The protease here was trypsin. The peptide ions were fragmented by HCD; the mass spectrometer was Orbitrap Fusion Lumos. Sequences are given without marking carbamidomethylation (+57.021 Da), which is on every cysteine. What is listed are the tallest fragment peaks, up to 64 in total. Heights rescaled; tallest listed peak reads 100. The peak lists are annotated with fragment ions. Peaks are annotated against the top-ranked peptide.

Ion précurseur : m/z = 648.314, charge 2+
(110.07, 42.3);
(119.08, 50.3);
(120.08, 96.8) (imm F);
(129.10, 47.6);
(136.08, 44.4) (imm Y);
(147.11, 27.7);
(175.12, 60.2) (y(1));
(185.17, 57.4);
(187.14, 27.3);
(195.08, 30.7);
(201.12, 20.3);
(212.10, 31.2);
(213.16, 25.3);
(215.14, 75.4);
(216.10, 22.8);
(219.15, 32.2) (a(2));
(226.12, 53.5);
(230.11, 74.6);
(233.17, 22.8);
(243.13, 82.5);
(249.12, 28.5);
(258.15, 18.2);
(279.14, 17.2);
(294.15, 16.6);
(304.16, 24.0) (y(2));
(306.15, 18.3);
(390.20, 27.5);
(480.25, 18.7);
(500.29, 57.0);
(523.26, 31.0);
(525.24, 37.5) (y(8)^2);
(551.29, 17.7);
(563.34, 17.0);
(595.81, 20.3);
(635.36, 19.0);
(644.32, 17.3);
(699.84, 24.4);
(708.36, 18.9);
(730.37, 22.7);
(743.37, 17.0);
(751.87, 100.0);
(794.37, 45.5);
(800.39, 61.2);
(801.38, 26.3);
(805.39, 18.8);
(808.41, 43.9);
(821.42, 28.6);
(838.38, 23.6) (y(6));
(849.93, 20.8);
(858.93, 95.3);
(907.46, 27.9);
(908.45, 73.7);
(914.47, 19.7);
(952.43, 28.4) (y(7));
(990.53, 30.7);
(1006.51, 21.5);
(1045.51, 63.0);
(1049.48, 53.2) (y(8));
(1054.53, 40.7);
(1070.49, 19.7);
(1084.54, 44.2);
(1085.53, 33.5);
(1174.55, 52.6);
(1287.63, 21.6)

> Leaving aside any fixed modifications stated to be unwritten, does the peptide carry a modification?
Modifications to report: none.

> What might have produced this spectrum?
VFPNANWYER
Confidence: almost certain

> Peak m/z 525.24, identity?
The peak at m/z 525.24 is assigned to y(8)^2, which represents the last 8 residues (PNANWYER), charge 2+.

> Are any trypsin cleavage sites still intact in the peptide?
Zero missed sites.